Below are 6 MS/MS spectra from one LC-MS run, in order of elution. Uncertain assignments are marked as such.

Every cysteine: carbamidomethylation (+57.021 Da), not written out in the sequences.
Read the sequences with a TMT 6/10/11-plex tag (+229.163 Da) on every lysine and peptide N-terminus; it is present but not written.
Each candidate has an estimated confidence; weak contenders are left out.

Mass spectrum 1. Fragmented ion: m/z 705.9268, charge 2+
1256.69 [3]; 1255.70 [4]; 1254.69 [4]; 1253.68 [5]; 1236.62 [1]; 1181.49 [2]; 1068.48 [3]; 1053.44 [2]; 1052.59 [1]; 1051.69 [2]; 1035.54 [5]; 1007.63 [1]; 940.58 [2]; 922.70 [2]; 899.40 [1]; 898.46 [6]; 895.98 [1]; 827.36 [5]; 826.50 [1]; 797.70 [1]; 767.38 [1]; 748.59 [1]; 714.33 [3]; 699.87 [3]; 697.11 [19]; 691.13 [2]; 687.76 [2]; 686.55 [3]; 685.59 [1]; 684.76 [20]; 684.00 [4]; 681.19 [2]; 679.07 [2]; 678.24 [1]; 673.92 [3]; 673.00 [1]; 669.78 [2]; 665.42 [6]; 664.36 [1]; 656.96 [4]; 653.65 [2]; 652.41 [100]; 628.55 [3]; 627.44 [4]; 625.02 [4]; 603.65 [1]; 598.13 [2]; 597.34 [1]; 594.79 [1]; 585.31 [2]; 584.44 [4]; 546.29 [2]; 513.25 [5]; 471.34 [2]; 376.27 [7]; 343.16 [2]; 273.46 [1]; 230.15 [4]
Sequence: LQNELAHK
Reliability: 99%
Could also be: none found
Taxon: Homo sapiens
Fragment ions: 376.27 -> y1, 513.25 -> y2, 584.44 -> y3, 1068.48 -> y7, 343.16 -> b1, 714.33 -> b4, 827.36 -> b5, 898.46 -> b6, 1035.54 -> b7, 899.40 -> b6 isotope

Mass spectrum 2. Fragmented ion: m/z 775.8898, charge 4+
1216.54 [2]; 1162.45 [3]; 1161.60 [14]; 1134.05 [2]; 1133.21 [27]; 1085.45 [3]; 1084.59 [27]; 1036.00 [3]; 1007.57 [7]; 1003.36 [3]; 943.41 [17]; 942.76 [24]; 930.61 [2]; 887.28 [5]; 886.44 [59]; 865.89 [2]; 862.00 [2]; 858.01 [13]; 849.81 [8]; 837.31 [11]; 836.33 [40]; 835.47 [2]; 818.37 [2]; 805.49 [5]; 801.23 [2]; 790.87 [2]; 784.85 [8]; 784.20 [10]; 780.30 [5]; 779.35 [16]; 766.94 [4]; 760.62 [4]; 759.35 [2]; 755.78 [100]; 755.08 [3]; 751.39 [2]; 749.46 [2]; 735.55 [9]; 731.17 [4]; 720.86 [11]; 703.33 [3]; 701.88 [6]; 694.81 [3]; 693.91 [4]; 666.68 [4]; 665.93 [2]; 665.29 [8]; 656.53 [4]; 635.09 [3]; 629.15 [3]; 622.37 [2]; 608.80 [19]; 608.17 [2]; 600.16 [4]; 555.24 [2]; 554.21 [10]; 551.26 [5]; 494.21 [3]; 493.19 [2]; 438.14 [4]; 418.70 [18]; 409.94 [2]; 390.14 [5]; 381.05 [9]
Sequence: SIEDQLQPNSASGSGALEHDPSSIYLR
Reliability: 60%
Could also be: none found
Fragment ions: 835.47 -> y7, 418.70 -> y7++, 1216.54 -> y10, 608.80 -> y10++, 779.35 -> b13++, 886.44 -> b16++, 942.76 -> b17++, 1007.57 -> b18++, 1084.59 -> y21-H2O++, 720.86 -> y13-NH3++ or y13-H2O++, 836.33 -> y16-H2O++ or y16-NH3++

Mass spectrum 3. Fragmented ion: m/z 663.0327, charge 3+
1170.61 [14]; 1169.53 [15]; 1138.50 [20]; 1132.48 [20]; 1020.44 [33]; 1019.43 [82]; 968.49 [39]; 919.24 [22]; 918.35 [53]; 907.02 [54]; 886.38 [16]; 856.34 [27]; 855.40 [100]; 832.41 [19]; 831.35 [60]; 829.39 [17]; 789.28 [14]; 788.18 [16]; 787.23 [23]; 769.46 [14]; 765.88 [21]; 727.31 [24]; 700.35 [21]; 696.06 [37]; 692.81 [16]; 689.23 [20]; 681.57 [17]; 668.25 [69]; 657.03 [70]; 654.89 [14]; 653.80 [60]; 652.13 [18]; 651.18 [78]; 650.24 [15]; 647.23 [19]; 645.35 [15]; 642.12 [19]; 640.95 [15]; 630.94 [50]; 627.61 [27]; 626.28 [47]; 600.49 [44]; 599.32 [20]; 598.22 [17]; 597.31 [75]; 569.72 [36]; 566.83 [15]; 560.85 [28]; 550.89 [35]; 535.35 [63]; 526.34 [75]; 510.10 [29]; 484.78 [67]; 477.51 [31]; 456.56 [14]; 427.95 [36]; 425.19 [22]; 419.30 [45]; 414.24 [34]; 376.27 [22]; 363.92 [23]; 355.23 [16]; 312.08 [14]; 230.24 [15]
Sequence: ALPDTQITSYAATLHR
Reliability: 99%
Could also be: none found
Taxon: Homo sapiens
Fragment ions: 312.08 -> y2, 425.19 -> y3, 597.31 -> y5, 668.25 -> y6, 831.35 -> y7, 918.35 -> y8, 1019.43 -> y9, 510.10 -> y9++, 1132.48 -> y10, 566.83 -> y10++, 630.94 -> y11++, 681.57 -> y12++, 787.23 -> y14++, 414.24 -> b2, 626.28 -> b4, 727.31 -> b5, 855.40 -> b6, 968.49 -> b7, 535.35 -> b8++, 696.06 -> b11++, 907.02 -> b15++, 569.72 -> b9-H2O++, 829.39 -> b14-H2O++, 526.34 -> y4 or b8-H2O++, 657.03 -> prec-H2O+++, 598.22 -> y5 isotope, 832.41 -> y7 isotope, 856.34 -> b6 isotope, 919.24 -> y8 isotope, 1020.44 -> y9 isotope

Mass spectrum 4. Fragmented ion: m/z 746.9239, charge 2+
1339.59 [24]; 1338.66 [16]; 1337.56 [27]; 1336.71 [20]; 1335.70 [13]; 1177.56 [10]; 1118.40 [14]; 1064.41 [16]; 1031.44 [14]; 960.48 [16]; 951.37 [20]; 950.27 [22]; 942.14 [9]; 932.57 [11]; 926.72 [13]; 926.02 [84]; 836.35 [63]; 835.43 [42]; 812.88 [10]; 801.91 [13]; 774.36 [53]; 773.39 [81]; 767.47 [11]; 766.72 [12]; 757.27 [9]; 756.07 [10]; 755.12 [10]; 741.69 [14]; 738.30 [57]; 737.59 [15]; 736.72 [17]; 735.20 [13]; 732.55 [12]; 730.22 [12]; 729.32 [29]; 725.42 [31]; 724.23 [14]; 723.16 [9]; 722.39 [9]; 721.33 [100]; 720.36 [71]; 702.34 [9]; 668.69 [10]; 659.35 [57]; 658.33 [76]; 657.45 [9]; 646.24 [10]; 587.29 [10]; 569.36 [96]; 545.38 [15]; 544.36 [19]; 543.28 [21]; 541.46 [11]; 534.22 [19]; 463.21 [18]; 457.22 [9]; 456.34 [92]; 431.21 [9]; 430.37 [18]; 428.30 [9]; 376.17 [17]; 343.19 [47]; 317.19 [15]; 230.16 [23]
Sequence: SLLDDWASK
Reliability: 99%
Could also be: none found
Taxon: Homo sapiens
Fragment ions: 376.17 -> y1, 463.21 -> y2, 534.22 -> y3, 720.36 -> y4, 835.43 -> y5, 317.19 -> b1, 430.37 -> b2, 543.28 -> b3, 658.33 -> b4, 773.39 -> b5, 702.34 -> y4-H2O, 774.36 -> b5 isotope

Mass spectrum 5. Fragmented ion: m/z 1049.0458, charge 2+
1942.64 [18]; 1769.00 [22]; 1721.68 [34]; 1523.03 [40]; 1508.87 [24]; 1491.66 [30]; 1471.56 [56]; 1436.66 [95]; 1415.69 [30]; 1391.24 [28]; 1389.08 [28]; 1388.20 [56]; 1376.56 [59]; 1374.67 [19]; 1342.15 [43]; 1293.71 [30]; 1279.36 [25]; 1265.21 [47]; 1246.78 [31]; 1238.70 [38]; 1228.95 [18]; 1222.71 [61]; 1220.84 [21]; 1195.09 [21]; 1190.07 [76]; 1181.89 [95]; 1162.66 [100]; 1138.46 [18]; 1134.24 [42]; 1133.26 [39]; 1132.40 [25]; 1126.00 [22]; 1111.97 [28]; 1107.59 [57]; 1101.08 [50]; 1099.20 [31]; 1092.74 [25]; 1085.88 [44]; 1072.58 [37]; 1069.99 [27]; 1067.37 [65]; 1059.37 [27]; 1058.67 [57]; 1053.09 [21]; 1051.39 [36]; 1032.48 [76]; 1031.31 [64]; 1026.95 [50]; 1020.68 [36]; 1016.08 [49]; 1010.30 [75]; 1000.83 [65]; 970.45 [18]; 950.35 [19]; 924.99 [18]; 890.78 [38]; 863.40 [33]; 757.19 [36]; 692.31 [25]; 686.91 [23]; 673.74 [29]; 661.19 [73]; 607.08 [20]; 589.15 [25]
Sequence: VCGDAMFQLQENVK
Reliability: 90%
Could also be: none found
Taxon: Homo sapiens
Fragment ions: 589.15 -> y3, 1436.66 -> y10, 1769.00 -> y13, 661.19 -> b4, 863.40 -> b6, 1010.30 -> b7, 1138.46 -> b8, 1721.68 -> b13

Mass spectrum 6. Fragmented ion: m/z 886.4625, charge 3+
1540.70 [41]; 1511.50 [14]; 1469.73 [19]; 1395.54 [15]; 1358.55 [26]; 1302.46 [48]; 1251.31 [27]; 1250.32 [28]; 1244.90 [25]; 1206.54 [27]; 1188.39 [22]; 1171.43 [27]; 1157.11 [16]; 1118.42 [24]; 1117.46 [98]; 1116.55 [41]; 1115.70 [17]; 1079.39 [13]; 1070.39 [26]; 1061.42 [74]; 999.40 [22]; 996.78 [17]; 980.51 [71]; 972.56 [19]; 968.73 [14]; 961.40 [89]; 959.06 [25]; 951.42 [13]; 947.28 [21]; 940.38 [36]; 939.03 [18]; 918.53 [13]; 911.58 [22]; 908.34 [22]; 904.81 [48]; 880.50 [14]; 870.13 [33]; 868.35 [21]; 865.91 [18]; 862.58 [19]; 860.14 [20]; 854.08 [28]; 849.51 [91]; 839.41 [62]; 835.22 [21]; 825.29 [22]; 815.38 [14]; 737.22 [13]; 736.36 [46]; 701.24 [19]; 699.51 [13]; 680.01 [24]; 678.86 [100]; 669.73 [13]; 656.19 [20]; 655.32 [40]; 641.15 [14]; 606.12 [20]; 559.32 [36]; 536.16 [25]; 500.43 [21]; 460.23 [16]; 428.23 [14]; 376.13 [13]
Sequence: DLNENLAATQGLAHMIAECK
Reliability: 99%
Could also be: none found
Taxon: Homo sapiens
Fragment ions: 376.13 -> y1, 536.16 -> y2, 736.36 -> y4, 849.51 -> y5, 980.51 -> y6, 1117.46 -> y7, 559.32 -> y7++, 1188.39 -> y8, 1358.55 -> y10, 865.91 -> y14++, 1157.11 -> y19++, 701.24 -> b4, 815.38 -> b5, 999.40 -> b7, 1070.39 -> b8, 678.86 -> b11++, 1469.73 -> b12, 1540.70 -> b13, 839.41 -> b14++, 904.81 -> b15++, 961.40 -> b16++, 996.78 -> b17++, 1061.42 -> b18++, 669.73 -> b11-H2O++, 1171.43 -> b9 or y8-NH3, 880.50 -> prec-H2O+++, 737.22 -> y4 isotope, 1118.42 -> y7 isotope

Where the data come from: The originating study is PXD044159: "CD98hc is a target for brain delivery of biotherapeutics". Taxon: Homo sapiens. The protease used was trypsin. Acquisition details: instrument Orbitrap Fusion, fragmentation CID. Fragment masses are of low resolution, good to about 0.5 m/z.